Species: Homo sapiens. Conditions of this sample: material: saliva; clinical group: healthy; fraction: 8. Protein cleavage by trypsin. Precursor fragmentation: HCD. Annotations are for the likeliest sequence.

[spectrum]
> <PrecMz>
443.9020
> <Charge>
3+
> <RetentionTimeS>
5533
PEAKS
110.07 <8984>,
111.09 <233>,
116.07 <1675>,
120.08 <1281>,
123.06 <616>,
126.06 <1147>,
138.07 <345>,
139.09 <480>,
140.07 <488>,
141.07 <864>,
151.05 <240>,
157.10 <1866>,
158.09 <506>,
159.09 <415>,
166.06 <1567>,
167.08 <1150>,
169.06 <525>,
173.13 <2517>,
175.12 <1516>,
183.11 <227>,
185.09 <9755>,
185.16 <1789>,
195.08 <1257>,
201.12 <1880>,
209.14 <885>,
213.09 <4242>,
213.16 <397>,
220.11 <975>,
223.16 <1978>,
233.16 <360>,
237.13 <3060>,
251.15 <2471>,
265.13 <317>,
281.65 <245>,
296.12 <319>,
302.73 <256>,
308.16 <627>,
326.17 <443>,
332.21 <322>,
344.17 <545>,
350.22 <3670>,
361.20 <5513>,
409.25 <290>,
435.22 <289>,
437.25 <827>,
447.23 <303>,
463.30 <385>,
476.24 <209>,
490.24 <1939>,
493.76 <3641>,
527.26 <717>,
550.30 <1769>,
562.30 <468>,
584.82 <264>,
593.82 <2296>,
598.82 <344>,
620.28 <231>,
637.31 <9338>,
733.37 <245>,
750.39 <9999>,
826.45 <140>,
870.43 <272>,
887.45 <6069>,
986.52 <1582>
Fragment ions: 175.12 = y1 +R | 361.20 = y2 +W | 490.24 = y3 +E | 637.31 = y4 +F | 750.39 = y5 +L | 887.45 = y6 +H | 986.52 = y7 +V | 493.76 = y7²⁺ | 550.30 = y8²⁺ +I | 593.82 = y9²⁺ +S | 158.09 = y1-NH3 | 344.17 = y2-NH3 | 620.28 = y4-NH3 | 733.37 = y5-NH3 | 870.43 = y6-NH3 | 435.22 = y6-H2O²⁺ | 584.82 = y9-H2O²⁺ | 213.09 = b2-H2O | 326.17 = b3-H2O | 562.30 = b5-H2O | 281.65 = b5-H2O²⁺ | 116.07 = a1 | 173.13 = int. SI-CO | 183.11 = int. SI-H2O | 185.16 = int. IV-CO | 201.12 = int. SI | 209.14 = int. VH-CO | 213.16 = int. IV | 223.16 = int. HL-CO | 237.13 = int. VH | 251.15 = int. HL | 350.22 = int. IVH | 437.25 = int. SIVH | 463.30 = int. IVHL | 527.26 = int. HLFE | 110.07 = imm(H) | 120.08 = imm(F) | 159.09 = imm(W)
Leading candidate: (+42.01)-TSIVHLFEWR, 99%
Modified residues: acetylation on the N-terminus; Calculated mass: 1328.6877 Da; Precursor mass error: -2.7 ppm; Bonds covered: 9 of 9; Neutral mass: 1328.684 Da